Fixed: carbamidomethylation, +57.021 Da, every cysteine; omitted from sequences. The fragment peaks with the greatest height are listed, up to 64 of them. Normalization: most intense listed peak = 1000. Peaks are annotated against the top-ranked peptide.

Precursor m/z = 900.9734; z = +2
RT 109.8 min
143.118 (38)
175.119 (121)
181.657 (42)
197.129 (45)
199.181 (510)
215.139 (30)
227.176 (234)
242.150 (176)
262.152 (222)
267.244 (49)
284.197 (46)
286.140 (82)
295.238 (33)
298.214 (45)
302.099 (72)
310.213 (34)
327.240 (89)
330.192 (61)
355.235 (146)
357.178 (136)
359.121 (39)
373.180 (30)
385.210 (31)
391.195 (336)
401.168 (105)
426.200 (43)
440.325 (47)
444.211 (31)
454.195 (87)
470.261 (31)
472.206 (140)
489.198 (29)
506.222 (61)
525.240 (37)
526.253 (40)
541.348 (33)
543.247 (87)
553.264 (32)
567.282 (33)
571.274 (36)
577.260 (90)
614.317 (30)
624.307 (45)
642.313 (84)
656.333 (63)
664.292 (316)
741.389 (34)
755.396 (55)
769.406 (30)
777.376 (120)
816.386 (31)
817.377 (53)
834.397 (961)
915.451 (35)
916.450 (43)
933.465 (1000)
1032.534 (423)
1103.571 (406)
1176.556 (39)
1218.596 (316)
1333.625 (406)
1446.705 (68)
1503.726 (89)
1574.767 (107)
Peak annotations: [(175.119, "y1+"), (262.152, "y2+"), (391.195, "y3+"), (506.222, "y4+"), (577.260, "y5+"), (664.292, "y6+"), (777.376, "y7+"), (834.397, "y8+"), (933.465, "y9+"), (1032.534, "y10+"), (1103.571, "y11+"), (1218.596, "y12+"), (1333.625, "y13+"), (1446.705, "y14+"), (1503.726, "y15+"), (1574.767, "y16+"), (227.176, "b2+"), (298.214, "b3+"), (355.235, "b4+"), (769.406, "b8+"), (373.180, "y3-H2O+"), (489.198, "y4-NH3+"), (816.386, "y8-H2O+"), (817.377, "y8-NH3+"), (915.451, "y9-H2O+"), (199.181, "a2+"), (327.240, "a4+"), (242.150, "internal IAG"), (286.140, "internal GLD"), (302.099, "internal DDA"), (357.178, "internal AGLD"), (385.210, "internal DAVV"), (401.168, "internal GLDD")]
What it could be: {"LIAGLDDAVVGLSADESR": 0.99}
PTMs: none
Elemental formula: C76H129N21O29
Theoretical neutral mass: 1799.9265 Da
Explained intensity: 82%
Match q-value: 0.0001
Source protein: Trigger factor (tig, P9WG55)
Taxon: Mycobacterium tuberculosis
Neutral mass: 1799.932 Da
Order taken from the database: none

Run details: Sample source (organism): Mycobacterium tuberculosis H37Rv. The sample was digested using trypsin. Data acquired on Orbitrap Eclipse.